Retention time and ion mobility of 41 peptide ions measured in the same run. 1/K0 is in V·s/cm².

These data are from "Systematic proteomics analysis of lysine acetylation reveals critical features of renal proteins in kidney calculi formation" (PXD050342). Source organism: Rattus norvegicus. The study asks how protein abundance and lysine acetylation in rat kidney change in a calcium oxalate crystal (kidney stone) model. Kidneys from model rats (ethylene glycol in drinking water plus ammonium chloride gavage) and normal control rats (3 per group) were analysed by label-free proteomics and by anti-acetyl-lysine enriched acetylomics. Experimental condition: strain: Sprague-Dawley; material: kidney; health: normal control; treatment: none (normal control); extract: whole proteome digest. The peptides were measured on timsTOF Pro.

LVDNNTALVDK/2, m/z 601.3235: 22.0 min, 1/K0 0.945
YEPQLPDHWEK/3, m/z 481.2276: 37.3 min, 1/K0 0.811
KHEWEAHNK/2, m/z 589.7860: 6.0 min, 1/K0 0.888
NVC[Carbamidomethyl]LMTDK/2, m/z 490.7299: 21.2 min, 1/K0 0.852
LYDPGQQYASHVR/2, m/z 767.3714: 24.3 min, 1/K0 1.071
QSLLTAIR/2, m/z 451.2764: 42.3 min, 1/K0 0.832
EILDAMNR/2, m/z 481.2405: 29.3 min, 1/K0 0.842
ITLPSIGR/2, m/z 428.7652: 47.0 min, 1/K0 0.804
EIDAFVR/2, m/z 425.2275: 32.6 min, 1/K0 0.805
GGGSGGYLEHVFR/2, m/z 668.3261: 38.9 min, 1/K0 1.004
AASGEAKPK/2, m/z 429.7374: 3.9 min, 1/K0 0.806
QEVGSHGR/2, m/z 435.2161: 4.3 min, 1/K0 0.786
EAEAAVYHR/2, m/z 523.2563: 8.3 min, 1/K0 0.911
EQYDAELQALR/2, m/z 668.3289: 42.4 min, 1/K0 0.963
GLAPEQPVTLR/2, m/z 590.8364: 37.2 min, 1/K0 0.937
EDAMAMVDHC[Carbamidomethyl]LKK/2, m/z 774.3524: 34.2 min, 1/K0 1.067
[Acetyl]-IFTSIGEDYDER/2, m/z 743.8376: 52.3 min, 1/K0 1.034
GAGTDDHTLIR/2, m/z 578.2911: 12.9 min, 1/K0 0.927
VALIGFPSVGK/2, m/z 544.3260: 64.6 min, 1/K0 0.883
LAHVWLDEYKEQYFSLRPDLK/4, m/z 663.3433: 65.6 min, 1/K0 0.937
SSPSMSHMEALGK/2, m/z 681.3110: 20.7 min, 1/K0 1.009
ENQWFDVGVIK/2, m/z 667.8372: 67.8 min, 1/K0 0.964
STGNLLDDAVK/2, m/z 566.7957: 36.7 min, 1/K0 0.946
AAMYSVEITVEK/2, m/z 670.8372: 47.6 min, 1/K0 1.000
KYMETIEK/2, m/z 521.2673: 11.1 min, 1/K0 0.889
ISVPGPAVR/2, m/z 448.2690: 30.4 min, 1/K0 0.782
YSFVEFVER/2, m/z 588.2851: 64.0 min, 1/K0 0.922
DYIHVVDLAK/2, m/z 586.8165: 47.4 min, 1/K0 0.968
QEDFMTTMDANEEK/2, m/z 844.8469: 38.6 min, 1/K0 1.074
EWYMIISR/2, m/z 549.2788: 63.3 min, 1/K0 0.901
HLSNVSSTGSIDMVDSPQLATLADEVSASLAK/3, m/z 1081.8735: 80.4 min, 1/K0 1.124
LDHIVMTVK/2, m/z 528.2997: 27.1 min, 1/K0 0.934
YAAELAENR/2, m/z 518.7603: 14.7 min, 1/K0 0.864
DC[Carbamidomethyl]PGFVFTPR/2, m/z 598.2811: 52.7 min, 1/K0 0.908
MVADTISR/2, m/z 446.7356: 15.5 min, 1/K0 0.817
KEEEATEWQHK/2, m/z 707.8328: 8.0 min, 1/K0 0.984
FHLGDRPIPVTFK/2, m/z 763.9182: 49.8 min, 1/K0 1.075
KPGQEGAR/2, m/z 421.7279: 4.0 min, 1/K0 0.801
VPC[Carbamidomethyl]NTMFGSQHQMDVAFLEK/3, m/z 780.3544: 62.3 min, 1/K0 0.968
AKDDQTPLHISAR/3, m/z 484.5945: 15.9 min, 1/K0 0.819
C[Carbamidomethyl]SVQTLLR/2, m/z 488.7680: 29.0 min, 1/K0 0.838